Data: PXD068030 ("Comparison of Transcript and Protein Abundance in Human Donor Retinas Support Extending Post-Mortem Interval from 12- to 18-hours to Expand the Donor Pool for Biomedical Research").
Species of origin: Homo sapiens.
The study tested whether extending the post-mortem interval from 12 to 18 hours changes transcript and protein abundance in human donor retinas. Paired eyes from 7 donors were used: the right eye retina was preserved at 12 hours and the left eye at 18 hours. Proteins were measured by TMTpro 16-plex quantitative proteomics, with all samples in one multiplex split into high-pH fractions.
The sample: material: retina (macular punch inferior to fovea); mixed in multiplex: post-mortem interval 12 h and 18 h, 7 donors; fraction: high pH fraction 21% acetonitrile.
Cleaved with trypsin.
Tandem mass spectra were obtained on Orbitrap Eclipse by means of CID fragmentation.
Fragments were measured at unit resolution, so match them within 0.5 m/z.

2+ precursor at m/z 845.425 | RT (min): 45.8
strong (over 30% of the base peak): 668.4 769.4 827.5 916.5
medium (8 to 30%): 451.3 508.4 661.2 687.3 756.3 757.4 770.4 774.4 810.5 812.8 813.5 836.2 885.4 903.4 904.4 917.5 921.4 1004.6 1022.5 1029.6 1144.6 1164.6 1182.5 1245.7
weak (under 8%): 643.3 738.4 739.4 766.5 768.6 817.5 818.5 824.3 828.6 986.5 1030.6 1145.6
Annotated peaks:
451.3  y1
508.4  y2
668.4  y3
769.4  y4
916.5  y5
1029.6  y6
1144.6  y7
1245.7  y8
687.3  y9^2+
766.5  y11^2+
661.2  b7
774.4  b8
921.4  b9
1022.5  b10
1182.5  b11
643.3  b7-18
756.3  b8-18
903.4  b9-18
1004.6  b10-18
1164.6  b11-18
757.4  b8-18 iso1
770.4  y4 iso1
917.5  y5 iso1
1030.6  y6 iso1
1145.6  y7 iso1
Candidate sequences:
  TGGTQTDLFTC(+57.02)GK(+304.21), probability 99%
Formula: C65[13C]7H117N17[15N]2O25S
Theoretical neutral mass: 1688.8364 Da
Share of listed intensity explained: 76%
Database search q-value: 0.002